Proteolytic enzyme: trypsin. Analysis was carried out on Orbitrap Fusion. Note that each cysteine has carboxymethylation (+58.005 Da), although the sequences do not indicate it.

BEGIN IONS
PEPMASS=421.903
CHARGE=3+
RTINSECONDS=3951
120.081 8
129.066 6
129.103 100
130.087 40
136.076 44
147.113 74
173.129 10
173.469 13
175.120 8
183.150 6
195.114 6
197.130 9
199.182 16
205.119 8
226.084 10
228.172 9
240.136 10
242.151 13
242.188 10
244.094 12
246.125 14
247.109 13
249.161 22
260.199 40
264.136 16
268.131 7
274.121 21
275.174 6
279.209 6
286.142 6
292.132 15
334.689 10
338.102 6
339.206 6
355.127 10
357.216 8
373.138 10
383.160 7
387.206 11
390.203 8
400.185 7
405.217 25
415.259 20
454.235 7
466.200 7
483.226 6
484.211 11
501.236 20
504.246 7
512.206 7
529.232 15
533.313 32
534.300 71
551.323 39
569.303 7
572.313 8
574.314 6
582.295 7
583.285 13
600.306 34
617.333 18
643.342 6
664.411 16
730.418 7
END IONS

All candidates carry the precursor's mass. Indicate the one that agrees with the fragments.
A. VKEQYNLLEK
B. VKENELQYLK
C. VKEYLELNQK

B, VKENELQYLK. Number of matched b and y ions: 3 for A, 7 for B and 5 for C.

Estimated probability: 0.99
Annotated peaks: y1-H2O (129.103) | y1-NH3 (130.087) | imm(Y) (136.076) | y1 (147.113) | b2 (228.172) | y2-H2O (242.188) | y2 (260.199) | b3-H2O (339.206) | ENE-H2O internal (355.127) | b3 (357.216) | ENE internal (373.138) | LQY internal (405.217) | b4-NH3 (454.235) | KENE internal (501.236) | y4-H2O (533.313) | y4-NH3 (534.300) | y4 (551.323) | b5-H2O (582.295) | b5 (600.306) | y5 (664.411)